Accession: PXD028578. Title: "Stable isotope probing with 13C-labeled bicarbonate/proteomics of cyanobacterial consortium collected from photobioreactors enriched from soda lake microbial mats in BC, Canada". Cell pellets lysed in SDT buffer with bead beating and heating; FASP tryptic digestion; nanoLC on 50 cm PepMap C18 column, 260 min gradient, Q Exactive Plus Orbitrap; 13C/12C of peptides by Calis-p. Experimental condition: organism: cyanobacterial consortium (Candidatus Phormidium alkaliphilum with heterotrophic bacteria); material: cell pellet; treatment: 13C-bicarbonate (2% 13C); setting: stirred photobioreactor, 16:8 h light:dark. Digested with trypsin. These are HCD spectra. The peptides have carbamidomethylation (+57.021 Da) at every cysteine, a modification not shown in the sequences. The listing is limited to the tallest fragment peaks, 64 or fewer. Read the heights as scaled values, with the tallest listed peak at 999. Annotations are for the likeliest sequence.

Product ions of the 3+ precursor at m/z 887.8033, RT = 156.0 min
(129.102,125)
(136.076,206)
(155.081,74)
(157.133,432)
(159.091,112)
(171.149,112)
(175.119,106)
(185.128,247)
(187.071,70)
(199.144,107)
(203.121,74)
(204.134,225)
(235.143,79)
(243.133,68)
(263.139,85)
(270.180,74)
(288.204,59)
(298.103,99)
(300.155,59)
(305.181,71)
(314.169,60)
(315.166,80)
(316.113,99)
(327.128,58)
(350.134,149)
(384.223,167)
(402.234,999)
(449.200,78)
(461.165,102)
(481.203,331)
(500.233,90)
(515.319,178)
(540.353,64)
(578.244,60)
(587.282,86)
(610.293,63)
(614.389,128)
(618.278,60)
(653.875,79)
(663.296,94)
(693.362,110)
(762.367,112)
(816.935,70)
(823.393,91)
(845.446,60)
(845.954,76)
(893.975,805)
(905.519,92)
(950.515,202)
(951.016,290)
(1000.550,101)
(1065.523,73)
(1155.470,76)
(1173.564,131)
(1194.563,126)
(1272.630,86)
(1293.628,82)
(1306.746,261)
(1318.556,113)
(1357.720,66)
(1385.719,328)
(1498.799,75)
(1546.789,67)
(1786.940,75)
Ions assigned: y1-H2O = 129.10, immonium Y = 136.08, int. PG = 155.08, a2 = 157.13, b2 = 185.13, int. EG = 187.07, y2 = 204.13, int. YV-CO = 235.14, int. LE = 243.13, int. YV = 263.14, int. EGE-H2O = 298.10, int. LEG = 300.16, y3 = 305.18, b3 = 314.17, int. EGE = 316.11, int. NPD = 327.13, int. GEY = 350.13, y4-H2O = 384.22, y4 = 402.23, int. GEYV = 449.20, int. PGPGGD = 481.20, b5 = 500.23, y5 = 515.32, y6 = 614.39, y12++ = 653.88, b6 = 663.30, int. PIRNPD = 693.36, b7 = 762.37, y16++ = 816.94, y17++ = 845.45, y17++ iso1 = 845.95, y18++ = 893.98, y19++ = 950.52, y19++ iso1 = 951.02, b21-NH3++ = 1065.52, y12 = 1306.75, y18 = 1786.94
Call: ALEGEYVLPGPGGDPIRNPDVLPTGK [99%]
Modified residues: none; Formula: C119H189N31O38; Calculated monoisotopic mass: 2660.3810 Da; Precursor error: +2.7 ppm; Share of listed intensity explained: 71%; Bonds covered: 14 of 25; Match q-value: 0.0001; Precursor neutral mass: 2660.388 Da; Stretches of unproven order: A1-L2, G4-E5, P11-D14, P15-D20, G25-K26